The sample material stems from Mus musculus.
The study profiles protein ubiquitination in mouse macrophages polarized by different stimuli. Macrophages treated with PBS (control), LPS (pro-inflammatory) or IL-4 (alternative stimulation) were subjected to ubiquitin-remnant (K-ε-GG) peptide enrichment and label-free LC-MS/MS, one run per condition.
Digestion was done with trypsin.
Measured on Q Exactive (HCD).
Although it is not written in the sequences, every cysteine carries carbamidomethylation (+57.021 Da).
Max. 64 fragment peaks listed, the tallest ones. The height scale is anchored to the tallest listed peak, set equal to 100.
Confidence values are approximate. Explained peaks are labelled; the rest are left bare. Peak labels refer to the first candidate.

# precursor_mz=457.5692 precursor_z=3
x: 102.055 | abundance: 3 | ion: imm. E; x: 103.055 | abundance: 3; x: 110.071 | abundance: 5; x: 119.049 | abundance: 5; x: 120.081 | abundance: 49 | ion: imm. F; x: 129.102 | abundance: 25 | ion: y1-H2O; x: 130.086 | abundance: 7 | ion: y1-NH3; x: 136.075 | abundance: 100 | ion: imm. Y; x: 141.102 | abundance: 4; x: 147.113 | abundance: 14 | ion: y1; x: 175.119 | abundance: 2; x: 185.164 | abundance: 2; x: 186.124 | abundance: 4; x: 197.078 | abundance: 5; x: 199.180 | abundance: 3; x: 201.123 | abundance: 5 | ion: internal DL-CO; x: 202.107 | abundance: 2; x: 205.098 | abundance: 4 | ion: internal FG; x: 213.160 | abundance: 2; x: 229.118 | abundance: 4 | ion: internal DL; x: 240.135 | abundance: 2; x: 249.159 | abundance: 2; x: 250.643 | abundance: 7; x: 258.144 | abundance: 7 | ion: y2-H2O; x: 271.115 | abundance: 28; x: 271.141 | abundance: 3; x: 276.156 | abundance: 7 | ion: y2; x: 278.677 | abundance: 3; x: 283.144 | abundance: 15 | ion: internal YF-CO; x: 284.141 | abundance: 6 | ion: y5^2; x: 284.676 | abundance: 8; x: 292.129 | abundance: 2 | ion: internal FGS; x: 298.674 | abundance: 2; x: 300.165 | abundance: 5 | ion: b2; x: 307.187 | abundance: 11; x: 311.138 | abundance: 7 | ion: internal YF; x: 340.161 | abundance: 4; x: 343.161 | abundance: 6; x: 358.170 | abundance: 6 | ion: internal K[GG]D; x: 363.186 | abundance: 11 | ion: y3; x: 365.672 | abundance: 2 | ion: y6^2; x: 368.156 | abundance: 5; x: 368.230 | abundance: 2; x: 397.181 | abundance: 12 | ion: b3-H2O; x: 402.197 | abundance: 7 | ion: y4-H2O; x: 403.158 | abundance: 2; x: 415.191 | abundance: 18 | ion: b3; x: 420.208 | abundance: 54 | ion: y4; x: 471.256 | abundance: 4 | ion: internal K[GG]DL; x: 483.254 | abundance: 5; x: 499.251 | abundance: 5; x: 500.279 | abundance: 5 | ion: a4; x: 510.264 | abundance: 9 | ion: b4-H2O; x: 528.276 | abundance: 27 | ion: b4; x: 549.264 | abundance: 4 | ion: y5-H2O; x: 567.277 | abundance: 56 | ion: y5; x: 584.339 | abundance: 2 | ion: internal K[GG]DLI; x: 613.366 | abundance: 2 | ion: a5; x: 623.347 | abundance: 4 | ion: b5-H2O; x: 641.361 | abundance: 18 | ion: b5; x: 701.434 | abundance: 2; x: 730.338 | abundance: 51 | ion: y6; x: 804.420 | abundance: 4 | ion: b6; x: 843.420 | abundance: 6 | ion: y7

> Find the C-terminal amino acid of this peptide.
Lysine, written K.

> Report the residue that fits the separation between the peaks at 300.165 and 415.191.
The step is 115.026; aspartate (D) has residue mass 115.027 and matches it.

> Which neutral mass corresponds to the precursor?
Computed: 1369.686 Da. Method: (m/z − 1.00728) × 3.

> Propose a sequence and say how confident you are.
GK[GG]DLIYFGSEK
Probability correct: 99%

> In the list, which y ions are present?
y1, y2, y3, y4, y5, y6 and y7.

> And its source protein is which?
F-box/LRR-repeat protein 5 (Fbxl5, Q8C2S5), residues 580 to 590.